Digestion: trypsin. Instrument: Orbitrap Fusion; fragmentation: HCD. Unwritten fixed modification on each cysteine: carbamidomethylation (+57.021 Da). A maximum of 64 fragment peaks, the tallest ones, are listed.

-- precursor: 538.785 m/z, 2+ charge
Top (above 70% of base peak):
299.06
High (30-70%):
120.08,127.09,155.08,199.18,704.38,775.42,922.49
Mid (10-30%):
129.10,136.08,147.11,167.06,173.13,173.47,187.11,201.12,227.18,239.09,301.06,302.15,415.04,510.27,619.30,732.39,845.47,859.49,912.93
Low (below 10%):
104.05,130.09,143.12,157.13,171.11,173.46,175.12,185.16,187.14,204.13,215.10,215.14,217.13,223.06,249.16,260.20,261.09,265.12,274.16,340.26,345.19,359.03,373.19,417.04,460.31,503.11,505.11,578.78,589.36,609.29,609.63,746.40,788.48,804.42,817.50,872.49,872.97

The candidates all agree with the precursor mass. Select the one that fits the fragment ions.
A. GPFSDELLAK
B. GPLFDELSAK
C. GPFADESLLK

C = GPFADESLLK.

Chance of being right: 99%
Peak identities:
147.11 y1
260.20 y2
460.31 y4
589.36 y5
704.38 y6
775.42 y7
922.49 y8
510.27 y9²⁺
155.08 b2
302.15 b3
373.19 b4
129.10 y1-H2O
130.09 y1-NH3
127.09 a2
274.16 a3
345.19 a4
120.08 immonium F